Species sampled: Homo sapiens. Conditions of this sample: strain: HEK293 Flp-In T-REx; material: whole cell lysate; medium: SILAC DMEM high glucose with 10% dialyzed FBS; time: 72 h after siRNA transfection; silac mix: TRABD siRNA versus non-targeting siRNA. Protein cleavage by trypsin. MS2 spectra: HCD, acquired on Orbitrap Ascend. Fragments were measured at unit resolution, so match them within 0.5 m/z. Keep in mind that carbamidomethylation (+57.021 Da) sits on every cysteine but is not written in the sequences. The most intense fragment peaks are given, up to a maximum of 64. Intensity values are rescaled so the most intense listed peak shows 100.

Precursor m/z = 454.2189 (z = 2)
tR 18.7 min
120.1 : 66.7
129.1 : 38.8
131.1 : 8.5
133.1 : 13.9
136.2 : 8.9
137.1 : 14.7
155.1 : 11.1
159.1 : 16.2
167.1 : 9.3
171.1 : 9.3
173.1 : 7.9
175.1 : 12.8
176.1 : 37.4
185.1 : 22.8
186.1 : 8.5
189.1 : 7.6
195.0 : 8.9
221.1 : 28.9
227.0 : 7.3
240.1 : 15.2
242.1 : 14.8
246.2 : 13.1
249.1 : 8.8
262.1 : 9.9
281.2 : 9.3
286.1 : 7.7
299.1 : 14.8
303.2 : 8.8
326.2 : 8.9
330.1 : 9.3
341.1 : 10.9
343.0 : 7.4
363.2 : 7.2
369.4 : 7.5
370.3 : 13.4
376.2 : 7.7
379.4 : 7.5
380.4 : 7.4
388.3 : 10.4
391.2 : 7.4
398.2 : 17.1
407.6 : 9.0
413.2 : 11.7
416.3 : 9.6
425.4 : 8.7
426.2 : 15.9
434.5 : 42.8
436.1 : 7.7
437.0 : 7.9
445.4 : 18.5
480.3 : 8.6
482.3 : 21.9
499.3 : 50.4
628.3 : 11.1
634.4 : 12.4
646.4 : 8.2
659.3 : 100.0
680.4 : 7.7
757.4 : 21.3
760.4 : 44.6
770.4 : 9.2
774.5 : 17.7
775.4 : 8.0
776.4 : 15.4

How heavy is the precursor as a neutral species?
In daltons, 906.423, from (m/z − 1.00728) × 2.

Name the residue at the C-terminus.
R, that is, arginine.

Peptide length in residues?
7 residues in total.

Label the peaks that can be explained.
185.1 = y1 | 299.1 = y2 | 398.2 = y3 | 499.3 = y4 | 659.3 = y5 | 330.1 = y5++ | 760.4 = y6 | 249.1 = b2 | 281.2 = y2-H2O | 391.2 = b3-H2O | 221.1 = a2 | 445.4 = p-H2O++

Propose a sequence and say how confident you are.
FTCTVNR(+10)
Conf.: confident, 99%

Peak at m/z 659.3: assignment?
The identity of the m/z 659.3 peak is y5: the last 5 residues (CTVNR), charge 1+.

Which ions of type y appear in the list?
y1, y2, y3, y4, y5 and y6.